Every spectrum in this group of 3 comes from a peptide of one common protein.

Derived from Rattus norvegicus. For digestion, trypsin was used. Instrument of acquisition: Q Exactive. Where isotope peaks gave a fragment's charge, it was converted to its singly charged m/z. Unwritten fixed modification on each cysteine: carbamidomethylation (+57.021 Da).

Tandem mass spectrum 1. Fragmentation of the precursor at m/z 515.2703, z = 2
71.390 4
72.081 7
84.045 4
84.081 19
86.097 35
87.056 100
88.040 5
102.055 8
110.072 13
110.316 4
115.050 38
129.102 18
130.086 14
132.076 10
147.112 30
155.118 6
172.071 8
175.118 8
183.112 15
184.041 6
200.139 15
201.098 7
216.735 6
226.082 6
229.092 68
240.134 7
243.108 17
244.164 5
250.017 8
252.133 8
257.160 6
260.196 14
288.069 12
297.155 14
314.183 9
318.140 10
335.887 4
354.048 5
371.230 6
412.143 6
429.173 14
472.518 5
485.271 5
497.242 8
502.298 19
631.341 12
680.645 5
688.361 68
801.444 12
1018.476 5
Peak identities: y1 147.112 | y2 260.196 | y4 502.298 | y5 631.341 | y6 688.361 | y7 801.444 | b2 115.050 | b3 229.092 | y1-H2O 129.102 | y1-NH3 130.086 | y3-NH3 371.230 | y4-NH3 485.271 | a2 87.056 | a3 201.098 | internal-GN 172.071 | internal-NQ 243.108 | internal-GENQ 429.173 | imm(E-H2O) 84.045 | imm(K-NH3) 84.081 | imm(L/I) 86.097 | imm(E) 102.055
Candidate: GGNLGENQIK
Confidence: secure

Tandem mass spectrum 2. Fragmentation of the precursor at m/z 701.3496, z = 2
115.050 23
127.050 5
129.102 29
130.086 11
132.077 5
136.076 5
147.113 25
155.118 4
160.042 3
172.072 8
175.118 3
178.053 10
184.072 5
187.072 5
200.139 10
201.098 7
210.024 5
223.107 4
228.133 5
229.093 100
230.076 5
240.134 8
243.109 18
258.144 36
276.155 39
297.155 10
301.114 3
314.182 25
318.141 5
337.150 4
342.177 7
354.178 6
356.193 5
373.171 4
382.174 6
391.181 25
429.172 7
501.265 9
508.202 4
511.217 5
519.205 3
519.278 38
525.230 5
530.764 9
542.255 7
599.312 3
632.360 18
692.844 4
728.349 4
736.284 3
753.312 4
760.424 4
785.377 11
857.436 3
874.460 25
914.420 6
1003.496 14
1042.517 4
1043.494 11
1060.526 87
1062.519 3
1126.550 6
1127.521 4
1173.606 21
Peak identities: y1 147.113 | y2 276.155 | y3 391.181 | y4 519.278 | y5 632.360 | y6 760.424 | y7 874.460 | y8 1003.496 | y9 1060.526 | y9^2 530.764 | y10 1173.606 | b2 115.050 | b3 229.093 | b4 342.177 | b11 1126.550 | y1-H2O 129.102 | y1-NH3 130.086 | y2-H2O 258.144 | y3-H2O 373.171 | y4-H2O 501.265 | y7-NH3 857.436 | y9-H2O 1042.517 | y9-NH3 1043.494 | b5-NH3 382.174 | b6-NH3 511.217 | b8-NH3 753.312 | a3 201.098 | a4 314.182 | precursor-NH3^2 692.844 | internal-GN 172.072 | internal-GE 187.072 | internal-NL-CO 200.139 | internal-NL 228.133 | internal-NQ 243.109 | internal-GEN 301.114 | internal-NQI 356.193 | internal-GENQ 429.172
Candidate: GGNLGENQIKDEK
Confidence: secure

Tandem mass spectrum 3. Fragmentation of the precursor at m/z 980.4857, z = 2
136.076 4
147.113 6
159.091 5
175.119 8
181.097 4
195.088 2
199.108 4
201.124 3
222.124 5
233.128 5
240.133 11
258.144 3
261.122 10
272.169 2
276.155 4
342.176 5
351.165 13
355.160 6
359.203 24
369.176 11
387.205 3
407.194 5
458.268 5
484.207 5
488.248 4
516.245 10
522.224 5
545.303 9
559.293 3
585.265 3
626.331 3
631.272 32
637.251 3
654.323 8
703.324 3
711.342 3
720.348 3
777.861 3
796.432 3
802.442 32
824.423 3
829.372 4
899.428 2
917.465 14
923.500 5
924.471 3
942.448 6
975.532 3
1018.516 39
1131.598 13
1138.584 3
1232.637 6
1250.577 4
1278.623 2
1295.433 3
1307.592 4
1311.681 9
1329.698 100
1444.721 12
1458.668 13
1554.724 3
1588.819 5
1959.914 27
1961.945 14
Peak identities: y1 175.119 | y3 359.203 | y4 458.268 | y5 545.303 | y8 802.442 | y9 917.465 | y10 1018.516 | y11 1131.598 | y12 1232.637 | y13 1329.698 | y14 1444.721 | b2 240.133 | b3 369.176 | b4 516.245 | b5 631.272 | b7 829.372 | b8 942.448 | y3-NH3 342.176 | y13-H2O 1311.681 | b2-H2O 222.124 | b3-H2O 351.165 | a4 488.248 | internal-PT-H2O 181.097 | internal-PT 199.108 | internal-SL 201.124 | internal-KE 258.144
Candidate: [Gln->pyro-Glu]-QKEFDPTITDGSLSVPSR
Confidence: secure

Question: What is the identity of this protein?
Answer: Non-muscle caldesmon (Cald1, Q62736).

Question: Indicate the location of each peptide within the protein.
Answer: QKEFDPTITDGSLSVPSR (112-129), GGNLGENQIK (193-202), GGNLGENQIKDEK (193-205).

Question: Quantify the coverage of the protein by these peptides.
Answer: 31 of 531 residues (6%).